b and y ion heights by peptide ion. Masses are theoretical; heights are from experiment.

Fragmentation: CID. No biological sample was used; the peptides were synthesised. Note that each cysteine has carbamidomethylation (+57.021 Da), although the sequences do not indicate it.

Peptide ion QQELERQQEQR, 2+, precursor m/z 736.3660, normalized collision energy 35
303.18:100 <y2>;
392.70:4 <b6^2>;
422.72:42 <y6^2>;
432.22:8 <y3>;
487.24:20 <y7^2>;
543.79:58 <y8^2>;
560.28:27 <y4>;
585.28:16 <b9^2>;
628.29:20 <b5>;
649.31:19 <b10^2>;
672.34:56 <y10^2>;
688.34:95 <y5>;
784.39:17 <b6>;
844.44:15 <y6>;
912.45:3 <b7>;
1040.51:15 <b8>;
1086.57:7 <y8>;
1169.55:32 <b9>;
1297.61:40 <b10>

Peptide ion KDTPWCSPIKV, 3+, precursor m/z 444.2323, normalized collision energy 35
173.09:3 <b3^2>;
180.14:1 <y3^2>;
228.66:15 <y4^2>;
244.13:6 <b2>;
246.18:83 <y2>;
272.18:16 <y5^2>;
314.66:20 <b5^2>;
345.18:24 <b3>;
352.19:15 <y6^2>;
359.27:72 <y3>;
394.67:62 <b6^2>;
438.19:22 <b7^2>;
456.32:23 <y4>;
486.72:4 <b8^2>;
493.76:12 <y8^2>;
543.26:49 <b9^2>;
543.35:49 <y5>;
544.28:21 <y9^2>;
607.31:100 <b10^2>;
628.31:35 <b5>;
703.38:7 <y6>;
788.34:7 <b6>;
875.37:2 <b7>;
889.46:1 <y7>;
972.42:1 <b8>;
986.51:1 <y8>;
1085.51:2 <b9>;
1087.56:1 <y9>

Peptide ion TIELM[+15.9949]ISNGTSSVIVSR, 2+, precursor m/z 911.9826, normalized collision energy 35
262.15:8 <y2>;
344.18:13 <b3>;
361.22:36 <y3>;
453.26:3 <y9^2>;
457.27:12 <b4>;
474.30:54 <y4>;
510.28:3 <y10^2>;
573.37:16 <y5>;
604.30:12 <b5>;
610.34:2 <y12^2>;
660.40:23 <y6>;
717.39:32 <b6>;
740.40:25 <y14^2>;
747.44:45 <y7>;
804.42:38 <b7>;
804.92:38 <y15^2>;
848.48:54 <y8>;
861.46:10 <y16^2>;
905.51:24 <y9>;
918.46:2 <b8>;
975.48:7 <b9>;
1019.55:31 <y10>;
1076.53:8 <b10>;
1106.58:100 <y11>;
1163.56:8 <b11>;
1219.66:34 <y12>;
1250.59:8 <b12>;
1349.66:27 <b13>;
1366.70:19 <y13>;
1462.75:20 <b14>;
1479.78:9 <y14>;
1561.81:19 <b15>;
1608.83:2 <y15>;
1648.85:8 <b16>

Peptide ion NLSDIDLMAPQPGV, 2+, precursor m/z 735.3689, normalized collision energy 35
228.13:1 <b2>;
272.16:16 <y3>;
315.17:5 <b3>;
400.22:2 <y4>;
430.19:3 <b4>;
497.27:18 <y5>;
543.28:11 <b5>;
568.31:100 <y6>;
658.30:9 <b6>;
699.35:17 <y7>;
771.39:10 <b7>;
812.43:12 <y8>;
902.43:81 <b8>;
927.46:27 <y9>;
973.47:22 <b9>;
1040.54:2 <y10>;
1070.52:1 <b10>;
1155.57:12 <y11>;
1198.58:33 <b11>;
1242.60:1 <y12>;
1295.63:1 <b12>;
1352.65:1 <b13>;
1355.69:1 <y13>

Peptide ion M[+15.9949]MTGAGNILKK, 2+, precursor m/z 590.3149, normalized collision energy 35
275.21:12 <y2>;
279.08:37 <b2>;
308.21:1 <y5^2>;
372.24:2 <y7^2>;
380.13:18 <b3>;
388.29:22 <y3>;
400.75:9 <y8^2>;
437.15:4 <b4>;
451.28:26 <y9^2>;
501.38:6 <y4>;
508.19:9 <b5>;
516.80:9 <y10^2>;
565.21:2 <b6>;
615.42:6 <y5>;
672.44:39 <y6>;
679.25:3 <b7>;
743.48:15 <y7>;
792.34:13 <b8>;
800.50:92 <y8>;
901.55:100 <y9>;
905.42:18 <b9>;
1032.59:6 <y10>;
1033.52:17 <b10>

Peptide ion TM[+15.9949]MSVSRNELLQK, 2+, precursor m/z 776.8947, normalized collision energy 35
249.09:1 <b2>;
275.17:11 <y2>;
372.72:3 <y6^2>;
380.13:2 <b3>;
388.26:21 <y3>;
405.19:2 <b7^2>;
462.21:2 <b8^2>;
467.16:5 <b4>;
494.28:2 <y8^2>;
501.34:47 <y4>;
526.73:6 <b9^2>;
566.23:26 <b5>;
583.27:14 <b10^2>;
587.33:10 <y10^2>;
630.38:46 <y5>;
639.81:8 <b11^2>;
653.26:8 <b6>;
703.84:14 <b12^2>;
726.37:12 <y12^2>;
809.36:8 <b7>;
900.53:8 <y7>;
923.41:10 <b8>;
987.56:28 <y8>;
1052.45:46 <b9>;
1086.63:7 <y9>;
1165.53:48 <b10>;
1173.66:12 <y10>;
1278.62:100 <b11>;
1304.70:2 <y11>;
1406.68:35 <b12>

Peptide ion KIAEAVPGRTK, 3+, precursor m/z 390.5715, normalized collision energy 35
124.58:1 <y2^2>;
147.11:3 <y1>;
157.12:1 <b3^2>;
231.15:1 <y4^2>;
242.19:2 <b2>;
248.16:1 <y2>;
257.16:2 <b5^2>;
279.67:100 <y5^2>;
306.69:4 <b6^2>;
313.22:2 <b3>;
329.21:3 <y6^2>;
355.22:7 <b7^2>;
364.72:3 <y7^2>;
383.73:1 <b8^2>;
404.26:1 <y3>;
429.25:1 <y8^2>;
442.27:3 <b4>;
461.28:6 <y4>;
464.76:10 <y9^2>;
512.30:4 <b10^2>;
513.30:48 <b5>;
521.31:19 <y10^2>;
558.34:61 <y5>;
612.37:24 <b6>;
657.40:1 <y6>;
709.42:1 <b7>;
728.44:1 <y7>;
766.45:1 <b8>;
857.48:1 <y8>;
928.52:1 <y9>

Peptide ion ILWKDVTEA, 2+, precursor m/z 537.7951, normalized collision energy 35
219.10:4 <y2>;
227.18:31 <b2>;
320.15:8 <y3>;
378.23:1 <b6^2>;
413.25:6 <b3>;
419.21:2 <y4>;
424.71:6 <y7^2>;
428.75:3 <b7^2>;
481.25:4 <y8^2>;
493.27:58 <b8^2>;
541.35:1 <b4>;
656.38:1 <b5>;
662.34:10 <y6>;
755.45:15 <b6>;
848.41:100 <y7>;
856.49:20 <b7>;
961.50:4 <y8>;
985.54:5 <b8>

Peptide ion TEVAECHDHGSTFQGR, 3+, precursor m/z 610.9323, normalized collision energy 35
175.12:1 <y1>;
231.10:14 <b2>;
232.14:2 <y2>;
254.14:1 <y4^2>;
330.17:4 <b3>;
348.18:1 <y6^2>;
360.20:1 <y3>;
401.20:1 <b4>;
445.22:2 <y8^2>;
471.68:1 <b8^2>;
502.73:3 <y9^2>;
507.27:3 <y4>;
530.25:1 <b5>;
540.21:5 <b9^2>;
568.72:2 <b10^2>;
571.26:7 <y10^2>;
651.28:11 <y11^2>;
662.76:1 <b12^2>;
690.28:1 <b6>;
695.35:2 <y6>;
715.80:15 <y12^2>;
736.30:1 <b13^2>;
751.32:56 <y13^2>;
752.37:14 <y7>;
800.85:100 <y14^2>;
827.34:1 <b7>;
828.84:1 <b15^2>;
865.37:2 <y15^2>;
889.43:2 <y8>;
942.36:1 <b8>;
1004.45:1 <y9>;
1079.42:1 <b9>;
1136.44:1 <b10>;
1141.51:1 <y10>

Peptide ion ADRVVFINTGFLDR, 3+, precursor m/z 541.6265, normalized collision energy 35
172.09:1 <b3^2>;
175.12:4 <y1>;
187.07:1 <b2>;
221.62:1 <b4^2>;
271.16:1 <b5^2>;
275.65:2 <y4^2>;
290.15:7 <y2>;
304.16:1 <y5^2>;
343.17:2 <b3>;
344.69:7 <b6^2>;
354.69:11 <y6^2>;
401.23:35 <b7^2>;
403.23:100 <y3>;
411.71:13 <y7^2>;
442.24:5 <b4>;
458.26:15 <b8^2>;
468.25:7 <y8^2>;
508.78:38 <b9^2>;
541.31:3 <b5>;
550.30:27 <y4>;
591.32:1 <y10^2>;
607.32:51 <y5>;
610.82:12 <b11^2>;
667.37:6 <b12^2>;
688.38:34 <b6>;
708.37:17 <y6>;
724.88:1 <b13^2>;
776.42:1 <y13^2>;
801.46:35 <b7>;
822.41:19 <y7>;
915.50:16 <b8>;
935.49:1 <y8>;
1016.55:1 <b9>;
1073.57:1 <b10>;
1082.56:1 <y9>;
1220.64:1 <b11>

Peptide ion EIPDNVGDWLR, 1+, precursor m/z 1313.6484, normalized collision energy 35
455.21:1 <b4>;
474.28:41 <y3>;
569.26:1 <b5>;
589.31:1 <y4>;
646.33:1 <y5>;
668.33:1 <b6>;
725.35:1 <b7>;
745.40:3 <y6>;
840.37:1 <b8>;
859.44:100 <y7>;
974.47:3 <y8>;
1026.45:1 <b9>;
1071.52:8 <y9>;
1139.54:2 <b10>;
1184.61:25 <y10>

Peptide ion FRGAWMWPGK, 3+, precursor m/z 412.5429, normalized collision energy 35
147.11:2 <y1>;
151.10:1 <y3^2>;
181.10:1 <b3^2>;
204.13:2 <y2>;
216.62:1 <b4^2>;
244.14:16 <y4^2>;
301.19:76 <y3>;
304.18:2 <b2>;
309.66:57 <y5^2>;
309.66:57 <b5^2>;
361.20:50 <b3>;
375.18:64 <b6^2>;
402.70:6 <y6^2>;
432.24:8 <b4>;
438.22:1 <y7^2>;
466.73:1 <y8^2>;
468.22:56 <b7^2>;
487.27:100 <y4>;
516.75:3 <b8^2>;
544.78:1 <y9^2>;
545.26:2 <b9^2>;
618.31:44 <y5>;
618.31:44 <b5>;
749.36:22 <b6>;
804.39:2 <y6>;
935.43:1 <b7>